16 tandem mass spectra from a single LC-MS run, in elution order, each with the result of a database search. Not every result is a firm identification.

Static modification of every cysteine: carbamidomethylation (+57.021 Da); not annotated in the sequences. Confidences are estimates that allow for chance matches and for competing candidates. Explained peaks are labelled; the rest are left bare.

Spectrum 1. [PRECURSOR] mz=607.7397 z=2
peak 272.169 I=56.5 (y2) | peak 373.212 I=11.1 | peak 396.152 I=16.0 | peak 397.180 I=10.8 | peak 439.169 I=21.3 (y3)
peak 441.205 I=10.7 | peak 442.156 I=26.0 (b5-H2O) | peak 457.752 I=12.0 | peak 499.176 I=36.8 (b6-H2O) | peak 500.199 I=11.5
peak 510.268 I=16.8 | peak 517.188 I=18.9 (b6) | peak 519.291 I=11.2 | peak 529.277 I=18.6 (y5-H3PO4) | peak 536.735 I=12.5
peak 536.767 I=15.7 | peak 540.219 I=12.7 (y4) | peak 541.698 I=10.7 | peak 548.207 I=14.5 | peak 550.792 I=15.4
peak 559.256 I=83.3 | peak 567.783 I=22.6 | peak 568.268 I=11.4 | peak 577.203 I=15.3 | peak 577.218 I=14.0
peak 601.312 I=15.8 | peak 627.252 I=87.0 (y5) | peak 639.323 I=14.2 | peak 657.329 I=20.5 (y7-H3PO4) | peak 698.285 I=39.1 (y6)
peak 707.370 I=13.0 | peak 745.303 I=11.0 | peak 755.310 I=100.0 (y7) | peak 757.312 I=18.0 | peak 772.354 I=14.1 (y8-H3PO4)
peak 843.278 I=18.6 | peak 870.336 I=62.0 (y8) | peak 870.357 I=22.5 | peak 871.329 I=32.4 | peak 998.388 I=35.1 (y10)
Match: ESGADGASTS[Phospho]PR
Confidence in the match: 99%
Elemental formula: C43H72N15O24P | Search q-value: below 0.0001 | Order not fixed by the main ion series: E1-S2, G3-A4, P11-R12

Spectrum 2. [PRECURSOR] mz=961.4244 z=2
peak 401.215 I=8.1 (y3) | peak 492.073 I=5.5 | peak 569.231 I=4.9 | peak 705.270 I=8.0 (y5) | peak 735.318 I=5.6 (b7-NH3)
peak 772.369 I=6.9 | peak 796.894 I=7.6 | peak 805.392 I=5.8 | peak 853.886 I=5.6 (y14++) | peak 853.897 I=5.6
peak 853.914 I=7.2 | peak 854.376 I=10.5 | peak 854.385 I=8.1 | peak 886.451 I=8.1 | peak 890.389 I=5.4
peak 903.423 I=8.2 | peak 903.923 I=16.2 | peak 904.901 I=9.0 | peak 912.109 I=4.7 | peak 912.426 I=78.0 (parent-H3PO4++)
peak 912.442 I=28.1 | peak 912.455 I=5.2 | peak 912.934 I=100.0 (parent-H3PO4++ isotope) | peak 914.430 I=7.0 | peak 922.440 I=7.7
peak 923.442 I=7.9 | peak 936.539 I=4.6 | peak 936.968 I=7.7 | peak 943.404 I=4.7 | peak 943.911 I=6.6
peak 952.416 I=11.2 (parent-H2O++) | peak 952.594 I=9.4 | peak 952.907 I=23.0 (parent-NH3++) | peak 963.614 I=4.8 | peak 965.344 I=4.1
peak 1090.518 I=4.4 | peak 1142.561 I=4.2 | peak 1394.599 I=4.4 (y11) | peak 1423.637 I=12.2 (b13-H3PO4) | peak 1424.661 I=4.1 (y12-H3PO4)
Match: NTPSQHSHSIQHS[Phospho]PER
Confidence in the match: 90%
Elemental formula: C75H117N28O30P | Order not fixed by the main ion series: N1-T2, P3-Q5, H6-Q11, H12-S13, P14-R16

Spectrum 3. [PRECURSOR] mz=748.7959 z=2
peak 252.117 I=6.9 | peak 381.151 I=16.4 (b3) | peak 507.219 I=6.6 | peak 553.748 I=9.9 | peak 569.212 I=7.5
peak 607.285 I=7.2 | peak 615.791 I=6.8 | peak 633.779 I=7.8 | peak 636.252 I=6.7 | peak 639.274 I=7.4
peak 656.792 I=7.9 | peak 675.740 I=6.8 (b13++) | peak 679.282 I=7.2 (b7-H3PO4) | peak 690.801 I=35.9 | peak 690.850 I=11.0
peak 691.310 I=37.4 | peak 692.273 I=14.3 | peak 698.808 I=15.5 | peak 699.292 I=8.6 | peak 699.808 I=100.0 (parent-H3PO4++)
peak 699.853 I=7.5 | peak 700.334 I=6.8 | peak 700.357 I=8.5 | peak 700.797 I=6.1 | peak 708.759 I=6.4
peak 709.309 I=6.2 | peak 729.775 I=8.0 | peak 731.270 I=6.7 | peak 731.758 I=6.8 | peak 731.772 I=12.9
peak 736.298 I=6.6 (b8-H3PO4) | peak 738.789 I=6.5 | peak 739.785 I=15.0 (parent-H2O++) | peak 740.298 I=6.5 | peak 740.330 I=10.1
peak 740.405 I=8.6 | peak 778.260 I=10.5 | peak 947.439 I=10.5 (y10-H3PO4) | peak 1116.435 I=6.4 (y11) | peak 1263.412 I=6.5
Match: NHEAGTS[Phospho]GCGIDAK
Confidence in the match: 65%
Other contenders: NHEAGT[Phospho]SGCGIDAK (confidence 25%)

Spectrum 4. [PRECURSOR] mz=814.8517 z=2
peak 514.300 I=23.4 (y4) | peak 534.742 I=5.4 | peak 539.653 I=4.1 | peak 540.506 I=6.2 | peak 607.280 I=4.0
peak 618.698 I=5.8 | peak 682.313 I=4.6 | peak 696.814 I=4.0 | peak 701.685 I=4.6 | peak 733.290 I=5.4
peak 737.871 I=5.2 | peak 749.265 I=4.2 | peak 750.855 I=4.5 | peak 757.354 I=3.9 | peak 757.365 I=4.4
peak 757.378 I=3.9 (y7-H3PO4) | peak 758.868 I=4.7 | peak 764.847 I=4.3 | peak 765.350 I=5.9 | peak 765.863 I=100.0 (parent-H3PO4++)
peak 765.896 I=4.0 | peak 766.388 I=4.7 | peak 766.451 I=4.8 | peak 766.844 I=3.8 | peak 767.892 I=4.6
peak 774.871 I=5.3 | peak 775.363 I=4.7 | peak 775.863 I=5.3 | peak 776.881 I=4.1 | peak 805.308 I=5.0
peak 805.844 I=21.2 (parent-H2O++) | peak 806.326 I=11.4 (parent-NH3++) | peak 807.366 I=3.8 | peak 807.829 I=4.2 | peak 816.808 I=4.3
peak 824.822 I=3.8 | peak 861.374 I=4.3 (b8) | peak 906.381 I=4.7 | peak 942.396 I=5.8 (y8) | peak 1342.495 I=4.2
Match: RTDANESSSS[Phospho]PEIR
Confidence in the match: 75%
Other contenders: RTDANESSS[Phospho]SPEIR (confidence 10%)

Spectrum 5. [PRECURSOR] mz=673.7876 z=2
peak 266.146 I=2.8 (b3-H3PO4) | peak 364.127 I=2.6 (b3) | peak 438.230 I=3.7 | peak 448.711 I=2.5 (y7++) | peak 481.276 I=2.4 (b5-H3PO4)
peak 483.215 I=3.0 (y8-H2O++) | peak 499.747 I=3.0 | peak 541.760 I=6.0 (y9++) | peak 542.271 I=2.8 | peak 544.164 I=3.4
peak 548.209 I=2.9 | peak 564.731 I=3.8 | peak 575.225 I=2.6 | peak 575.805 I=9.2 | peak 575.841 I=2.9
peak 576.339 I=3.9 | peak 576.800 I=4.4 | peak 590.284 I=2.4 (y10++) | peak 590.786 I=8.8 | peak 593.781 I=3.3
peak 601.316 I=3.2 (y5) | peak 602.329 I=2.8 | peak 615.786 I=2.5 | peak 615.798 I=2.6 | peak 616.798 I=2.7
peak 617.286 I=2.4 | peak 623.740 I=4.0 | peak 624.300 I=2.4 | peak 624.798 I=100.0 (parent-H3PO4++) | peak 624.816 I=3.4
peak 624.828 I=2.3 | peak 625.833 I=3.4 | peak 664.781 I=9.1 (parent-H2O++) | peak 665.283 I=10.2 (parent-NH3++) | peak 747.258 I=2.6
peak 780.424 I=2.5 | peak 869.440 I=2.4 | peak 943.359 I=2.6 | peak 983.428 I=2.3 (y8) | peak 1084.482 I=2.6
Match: S[Phospho]PVSKS[Phospho]PVEEK
Confidence in the match: 99%
Elemental formula: C51H89N13O25P2 | Order not fixed by the main ion series: K5-S6, P7-K11

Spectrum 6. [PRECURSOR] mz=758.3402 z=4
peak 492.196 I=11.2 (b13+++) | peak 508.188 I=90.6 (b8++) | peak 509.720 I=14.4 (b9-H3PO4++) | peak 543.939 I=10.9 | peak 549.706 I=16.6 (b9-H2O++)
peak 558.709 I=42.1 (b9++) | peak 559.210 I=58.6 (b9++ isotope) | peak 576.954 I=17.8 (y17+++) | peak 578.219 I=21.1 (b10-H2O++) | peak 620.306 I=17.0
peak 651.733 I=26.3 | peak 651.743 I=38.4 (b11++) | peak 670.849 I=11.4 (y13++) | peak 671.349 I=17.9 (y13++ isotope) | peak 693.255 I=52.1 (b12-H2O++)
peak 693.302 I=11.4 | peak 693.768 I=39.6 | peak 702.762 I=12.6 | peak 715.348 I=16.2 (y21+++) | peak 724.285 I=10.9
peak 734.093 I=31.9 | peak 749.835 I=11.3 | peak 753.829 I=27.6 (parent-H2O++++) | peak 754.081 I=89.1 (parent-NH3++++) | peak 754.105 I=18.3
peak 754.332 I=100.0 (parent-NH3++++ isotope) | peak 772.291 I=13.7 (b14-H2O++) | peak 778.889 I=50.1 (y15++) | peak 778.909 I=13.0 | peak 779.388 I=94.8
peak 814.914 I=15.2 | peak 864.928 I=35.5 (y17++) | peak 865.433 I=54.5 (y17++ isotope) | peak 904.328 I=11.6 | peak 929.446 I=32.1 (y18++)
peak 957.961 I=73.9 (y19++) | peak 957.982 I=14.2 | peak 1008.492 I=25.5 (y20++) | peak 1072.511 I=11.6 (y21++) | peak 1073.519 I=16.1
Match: S[Phospho]HSHTQEQTGETASEEQRPGGPSANVTK
Confidence in the match: 40%
Other contenders: SHS[Phospho]HTQEQTGETASEEQRPGGPSANVTK (confidence 35%); SHSHT[Phospho]QEQTGETASEEQRPGGPSANVTK (confidence 15%)

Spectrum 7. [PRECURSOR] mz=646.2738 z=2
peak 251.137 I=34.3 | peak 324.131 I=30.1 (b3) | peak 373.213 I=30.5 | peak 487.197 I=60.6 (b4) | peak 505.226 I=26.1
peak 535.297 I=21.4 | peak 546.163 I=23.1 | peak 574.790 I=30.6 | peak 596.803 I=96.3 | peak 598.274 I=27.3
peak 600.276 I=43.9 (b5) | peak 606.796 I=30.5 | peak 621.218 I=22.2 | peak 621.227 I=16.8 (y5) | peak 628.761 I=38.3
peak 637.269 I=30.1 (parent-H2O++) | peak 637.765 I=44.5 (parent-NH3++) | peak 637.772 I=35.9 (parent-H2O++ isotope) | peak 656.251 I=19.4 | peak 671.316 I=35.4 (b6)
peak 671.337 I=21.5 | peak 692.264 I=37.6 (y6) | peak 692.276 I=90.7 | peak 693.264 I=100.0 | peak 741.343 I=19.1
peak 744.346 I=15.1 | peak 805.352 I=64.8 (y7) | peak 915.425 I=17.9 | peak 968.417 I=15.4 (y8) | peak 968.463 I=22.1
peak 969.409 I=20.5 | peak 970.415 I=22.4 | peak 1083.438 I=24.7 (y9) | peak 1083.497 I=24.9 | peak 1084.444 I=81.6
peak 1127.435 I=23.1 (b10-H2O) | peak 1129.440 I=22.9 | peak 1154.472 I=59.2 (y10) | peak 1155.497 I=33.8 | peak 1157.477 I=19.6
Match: HADYIASY[Phospho]GSK
Confidence in the match: 99%
Elemental formula: C54H79N14O21P | Order not fixed by the main ion series: S7-K11

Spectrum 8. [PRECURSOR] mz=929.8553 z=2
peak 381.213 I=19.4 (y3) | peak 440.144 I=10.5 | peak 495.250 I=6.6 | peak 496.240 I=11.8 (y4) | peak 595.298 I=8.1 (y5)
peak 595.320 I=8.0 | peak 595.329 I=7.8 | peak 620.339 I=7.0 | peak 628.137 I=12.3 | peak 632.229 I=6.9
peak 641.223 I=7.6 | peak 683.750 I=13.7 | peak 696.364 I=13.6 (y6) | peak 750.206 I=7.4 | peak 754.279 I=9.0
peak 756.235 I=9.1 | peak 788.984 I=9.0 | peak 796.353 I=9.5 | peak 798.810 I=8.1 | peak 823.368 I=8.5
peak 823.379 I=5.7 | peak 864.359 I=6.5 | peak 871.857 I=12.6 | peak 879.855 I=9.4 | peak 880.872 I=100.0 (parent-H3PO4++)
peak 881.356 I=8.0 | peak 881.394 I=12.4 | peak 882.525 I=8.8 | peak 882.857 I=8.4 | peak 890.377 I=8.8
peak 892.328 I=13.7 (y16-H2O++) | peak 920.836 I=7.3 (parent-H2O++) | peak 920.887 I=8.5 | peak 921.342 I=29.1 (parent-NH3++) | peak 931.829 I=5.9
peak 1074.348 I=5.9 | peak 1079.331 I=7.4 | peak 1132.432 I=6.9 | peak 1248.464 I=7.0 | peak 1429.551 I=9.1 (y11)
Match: GNGSGGS[Phospho]RENS[Phospho]TVDFSK
Confidence in the match: 35%
Other contenders: GNGS[Phospho]GGSRENS[Phospho]TVDFSK (confidence 25%); GNGS[Phospho]GGS[Phospho]RENSTVDFSK (confidence 20%)

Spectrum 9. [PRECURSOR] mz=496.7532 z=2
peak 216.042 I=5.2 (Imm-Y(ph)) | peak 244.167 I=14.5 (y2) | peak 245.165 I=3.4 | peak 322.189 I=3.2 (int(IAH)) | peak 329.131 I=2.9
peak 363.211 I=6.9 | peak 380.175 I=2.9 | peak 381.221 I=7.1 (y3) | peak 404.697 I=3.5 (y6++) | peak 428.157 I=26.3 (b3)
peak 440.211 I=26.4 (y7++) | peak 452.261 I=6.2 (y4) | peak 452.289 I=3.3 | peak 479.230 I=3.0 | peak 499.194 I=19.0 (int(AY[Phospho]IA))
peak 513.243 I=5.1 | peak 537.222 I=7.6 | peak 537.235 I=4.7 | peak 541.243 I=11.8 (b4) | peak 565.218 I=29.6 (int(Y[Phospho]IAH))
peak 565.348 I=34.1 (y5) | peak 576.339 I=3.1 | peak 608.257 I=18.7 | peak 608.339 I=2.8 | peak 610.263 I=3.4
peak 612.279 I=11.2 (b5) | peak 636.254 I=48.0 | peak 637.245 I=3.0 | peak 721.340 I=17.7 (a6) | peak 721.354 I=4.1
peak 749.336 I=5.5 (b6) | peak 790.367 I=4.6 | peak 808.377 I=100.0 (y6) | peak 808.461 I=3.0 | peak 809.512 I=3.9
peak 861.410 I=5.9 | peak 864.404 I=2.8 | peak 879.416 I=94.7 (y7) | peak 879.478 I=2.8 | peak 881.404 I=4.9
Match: LAY[Phospho]IAHPK
Confidence in the match: 99%
Elemental formula: C44H70N11O13P | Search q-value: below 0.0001 | Order not fixed by the main ion series: P7-K8

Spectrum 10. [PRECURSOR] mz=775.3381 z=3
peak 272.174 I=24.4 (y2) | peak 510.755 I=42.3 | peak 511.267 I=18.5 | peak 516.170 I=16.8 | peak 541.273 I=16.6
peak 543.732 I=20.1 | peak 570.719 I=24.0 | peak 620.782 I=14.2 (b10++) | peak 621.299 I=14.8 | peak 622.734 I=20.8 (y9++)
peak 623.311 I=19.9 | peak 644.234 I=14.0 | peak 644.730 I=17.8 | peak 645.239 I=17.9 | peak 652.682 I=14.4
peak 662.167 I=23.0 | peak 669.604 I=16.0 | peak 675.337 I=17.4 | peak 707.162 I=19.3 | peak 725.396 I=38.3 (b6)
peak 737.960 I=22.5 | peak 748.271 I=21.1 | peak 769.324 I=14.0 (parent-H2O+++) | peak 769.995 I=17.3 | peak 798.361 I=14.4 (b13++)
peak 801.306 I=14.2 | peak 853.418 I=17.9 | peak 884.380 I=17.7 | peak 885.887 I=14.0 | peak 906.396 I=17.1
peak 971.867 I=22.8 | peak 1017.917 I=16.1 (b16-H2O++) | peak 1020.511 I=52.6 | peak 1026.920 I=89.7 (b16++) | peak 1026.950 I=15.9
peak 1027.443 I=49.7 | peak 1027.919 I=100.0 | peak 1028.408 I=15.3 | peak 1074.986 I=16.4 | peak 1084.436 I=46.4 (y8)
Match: VRKPEDPEECPEEVY[Phospho]DPR
Confidence in the match: 90%
Elemental formula: C95H147N26O38PS | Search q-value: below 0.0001 | Order not fixed by the main ion series: V1-D6, P7-E9, P11-E13, V14-D16, P17-R18

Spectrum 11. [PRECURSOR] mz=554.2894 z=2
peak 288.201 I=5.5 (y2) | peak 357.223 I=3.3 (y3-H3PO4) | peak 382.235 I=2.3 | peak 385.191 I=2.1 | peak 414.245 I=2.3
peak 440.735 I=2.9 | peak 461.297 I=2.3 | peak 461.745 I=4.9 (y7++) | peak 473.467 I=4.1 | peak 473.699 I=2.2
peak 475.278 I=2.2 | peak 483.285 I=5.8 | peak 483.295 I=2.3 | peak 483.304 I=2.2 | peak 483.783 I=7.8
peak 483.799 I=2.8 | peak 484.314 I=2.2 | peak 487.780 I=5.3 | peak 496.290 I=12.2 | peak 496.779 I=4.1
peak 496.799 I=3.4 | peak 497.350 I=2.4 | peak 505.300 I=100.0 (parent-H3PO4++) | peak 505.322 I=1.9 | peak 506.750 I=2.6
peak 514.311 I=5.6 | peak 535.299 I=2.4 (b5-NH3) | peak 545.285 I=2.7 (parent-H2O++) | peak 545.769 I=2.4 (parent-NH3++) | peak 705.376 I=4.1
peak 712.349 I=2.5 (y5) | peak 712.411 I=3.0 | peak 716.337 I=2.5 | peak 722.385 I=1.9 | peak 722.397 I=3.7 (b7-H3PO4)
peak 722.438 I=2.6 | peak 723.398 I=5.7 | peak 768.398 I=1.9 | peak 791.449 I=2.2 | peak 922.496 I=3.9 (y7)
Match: NAPLRTS[Phospho]IR
Confidence in the match: 90%
Other contenders: NAPLRT[Phospho]SIR (confidence 5%)
Elemental formula: C43H79N16O16P | Order not fixed by the main ion series: N1-A2, P3-L4, R5-S7, I8-R9

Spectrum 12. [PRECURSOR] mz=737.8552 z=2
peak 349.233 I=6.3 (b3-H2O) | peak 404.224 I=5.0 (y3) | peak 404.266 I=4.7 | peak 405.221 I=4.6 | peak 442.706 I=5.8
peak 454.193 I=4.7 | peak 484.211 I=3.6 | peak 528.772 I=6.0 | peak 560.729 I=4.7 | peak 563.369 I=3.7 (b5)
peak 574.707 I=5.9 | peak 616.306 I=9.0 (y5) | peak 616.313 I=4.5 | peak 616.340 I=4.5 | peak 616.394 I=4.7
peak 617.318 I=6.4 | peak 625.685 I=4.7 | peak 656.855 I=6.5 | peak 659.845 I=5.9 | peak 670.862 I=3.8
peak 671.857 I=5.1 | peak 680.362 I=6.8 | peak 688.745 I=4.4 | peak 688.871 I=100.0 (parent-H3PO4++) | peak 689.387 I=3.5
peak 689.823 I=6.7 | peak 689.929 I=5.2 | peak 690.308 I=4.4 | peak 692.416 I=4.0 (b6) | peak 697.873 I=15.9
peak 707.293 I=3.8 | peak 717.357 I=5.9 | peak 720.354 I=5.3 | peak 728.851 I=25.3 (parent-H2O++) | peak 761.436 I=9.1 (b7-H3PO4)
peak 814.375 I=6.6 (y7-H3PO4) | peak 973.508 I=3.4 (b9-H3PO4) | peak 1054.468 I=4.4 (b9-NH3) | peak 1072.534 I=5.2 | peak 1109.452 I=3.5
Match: RPLPVES[Phospho]PDTQR
Confidence in the match: 90%
Elemental formula: C59H100N19O23P | Order not fixed by the main ion series: R1-V5, P8-D9, T10-R12

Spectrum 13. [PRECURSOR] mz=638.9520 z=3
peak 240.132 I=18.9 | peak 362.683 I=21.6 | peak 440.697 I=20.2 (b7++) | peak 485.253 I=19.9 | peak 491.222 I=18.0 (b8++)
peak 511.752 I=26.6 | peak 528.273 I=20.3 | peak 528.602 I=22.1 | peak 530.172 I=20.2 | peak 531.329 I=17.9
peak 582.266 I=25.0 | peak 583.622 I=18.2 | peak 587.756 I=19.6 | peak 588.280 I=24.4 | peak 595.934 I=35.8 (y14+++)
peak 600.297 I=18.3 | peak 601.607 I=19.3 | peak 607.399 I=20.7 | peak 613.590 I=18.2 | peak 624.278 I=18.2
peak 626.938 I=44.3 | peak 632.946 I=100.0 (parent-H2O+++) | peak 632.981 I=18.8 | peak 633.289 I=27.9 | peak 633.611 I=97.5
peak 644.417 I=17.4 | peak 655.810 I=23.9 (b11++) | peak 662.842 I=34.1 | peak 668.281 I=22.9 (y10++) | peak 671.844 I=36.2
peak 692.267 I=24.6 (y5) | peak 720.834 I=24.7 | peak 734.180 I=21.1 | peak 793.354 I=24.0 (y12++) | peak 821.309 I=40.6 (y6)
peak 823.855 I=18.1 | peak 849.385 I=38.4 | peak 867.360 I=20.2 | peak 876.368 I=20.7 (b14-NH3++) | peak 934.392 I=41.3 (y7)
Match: EAEHLYHTLESSY[Phospho]QK
Confidence in the match: 99%
Elemental formula: C81H120N21O31P | Order not fixed by the main ion series: A2-E3, H4-L5, Y6-H7, S12-K15

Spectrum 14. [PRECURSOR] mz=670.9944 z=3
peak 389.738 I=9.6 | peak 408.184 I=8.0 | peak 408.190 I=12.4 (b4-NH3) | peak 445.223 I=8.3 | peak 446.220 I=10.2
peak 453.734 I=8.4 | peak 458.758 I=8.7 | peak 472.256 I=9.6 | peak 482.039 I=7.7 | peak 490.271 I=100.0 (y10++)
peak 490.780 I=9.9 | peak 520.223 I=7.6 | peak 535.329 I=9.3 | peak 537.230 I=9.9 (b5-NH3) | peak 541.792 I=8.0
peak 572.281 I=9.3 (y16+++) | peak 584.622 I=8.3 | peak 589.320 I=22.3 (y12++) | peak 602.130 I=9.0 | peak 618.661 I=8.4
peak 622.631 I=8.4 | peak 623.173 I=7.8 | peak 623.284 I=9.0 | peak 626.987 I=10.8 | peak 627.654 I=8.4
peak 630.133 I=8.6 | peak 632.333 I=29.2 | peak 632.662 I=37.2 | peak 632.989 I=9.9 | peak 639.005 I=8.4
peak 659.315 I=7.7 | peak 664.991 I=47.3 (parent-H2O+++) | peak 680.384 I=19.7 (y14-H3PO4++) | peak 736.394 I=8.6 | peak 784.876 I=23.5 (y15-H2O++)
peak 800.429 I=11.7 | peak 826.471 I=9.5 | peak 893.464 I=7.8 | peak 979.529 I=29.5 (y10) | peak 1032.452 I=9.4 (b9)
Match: QPAQELS[Phospho]PTPGGTAHQALK
Confidence in the match: 60%

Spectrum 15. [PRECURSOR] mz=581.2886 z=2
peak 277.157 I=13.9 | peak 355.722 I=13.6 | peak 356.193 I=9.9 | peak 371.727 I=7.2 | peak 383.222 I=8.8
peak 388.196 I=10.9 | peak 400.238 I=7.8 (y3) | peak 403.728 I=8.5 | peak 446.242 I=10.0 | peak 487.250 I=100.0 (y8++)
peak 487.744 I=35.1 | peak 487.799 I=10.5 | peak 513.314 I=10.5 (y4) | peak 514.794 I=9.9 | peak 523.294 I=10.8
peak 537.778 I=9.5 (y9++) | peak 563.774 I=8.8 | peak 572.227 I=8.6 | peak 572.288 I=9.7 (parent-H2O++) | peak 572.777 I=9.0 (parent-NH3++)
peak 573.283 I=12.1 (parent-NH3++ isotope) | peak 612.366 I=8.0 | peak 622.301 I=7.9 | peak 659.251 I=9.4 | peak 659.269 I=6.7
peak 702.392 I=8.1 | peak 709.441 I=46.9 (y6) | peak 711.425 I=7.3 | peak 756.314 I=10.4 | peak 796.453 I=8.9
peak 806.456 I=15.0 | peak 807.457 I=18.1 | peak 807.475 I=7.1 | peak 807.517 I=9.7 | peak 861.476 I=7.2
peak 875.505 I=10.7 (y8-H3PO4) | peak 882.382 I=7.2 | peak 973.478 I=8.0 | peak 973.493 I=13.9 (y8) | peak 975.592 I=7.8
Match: STPS[Phospho]PVLQPR
Confidence in the match: 98%
Elemental formula: C47H81N14O18P | Order not fixed by the main ion series: P3-S4, P5-V6, Q8-R10

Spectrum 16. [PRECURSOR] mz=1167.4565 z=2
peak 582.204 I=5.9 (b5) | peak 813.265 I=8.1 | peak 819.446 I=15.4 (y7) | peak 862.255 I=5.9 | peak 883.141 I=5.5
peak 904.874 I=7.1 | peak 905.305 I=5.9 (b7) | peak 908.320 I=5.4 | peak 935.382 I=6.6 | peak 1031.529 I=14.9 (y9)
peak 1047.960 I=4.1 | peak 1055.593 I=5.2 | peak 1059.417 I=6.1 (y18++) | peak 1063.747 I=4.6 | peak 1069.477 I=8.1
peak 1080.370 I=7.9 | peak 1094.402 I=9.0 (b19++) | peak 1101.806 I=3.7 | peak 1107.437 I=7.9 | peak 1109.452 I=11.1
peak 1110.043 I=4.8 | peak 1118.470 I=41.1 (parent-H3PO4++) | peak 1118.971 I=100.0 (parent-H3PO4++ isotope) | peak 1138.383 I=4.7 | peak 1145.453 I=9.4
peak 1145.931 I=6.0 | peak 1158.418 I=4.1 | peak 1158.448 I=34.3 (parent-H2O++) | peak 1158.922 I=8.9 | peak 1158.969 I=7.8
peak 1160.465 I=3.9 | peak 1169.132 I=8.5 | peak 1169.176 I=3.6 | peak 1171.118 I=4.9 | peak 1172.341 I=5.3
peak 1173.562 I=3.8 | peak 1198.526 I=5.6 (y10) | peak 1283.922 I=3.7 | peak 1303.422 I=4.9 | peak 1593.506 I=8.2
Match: DTYSDRS[Phospho]GSSS[Phospho]PDSEITELK
Confidence in the match: 25%
Other contenders: DTY[Phospho]SDRSGSSS[Phospho]PDSEITELK (confidence 25%); DTYSDRSGSS[Phospho]S[Phospho]PDSEITELK (confidence 15%); DTYSDRSGS[Phospho]SS[Phospho]PDSEITELK (confidence 10%)

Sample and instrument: Sample from Homo sapiens. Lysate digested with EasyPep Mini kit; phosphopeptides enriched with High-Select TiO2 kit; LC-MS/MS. Sample details: strain: HEK293T; material: cell lysate; extract: TiO2 phosphopeptide enrichment. Digested with trypsin.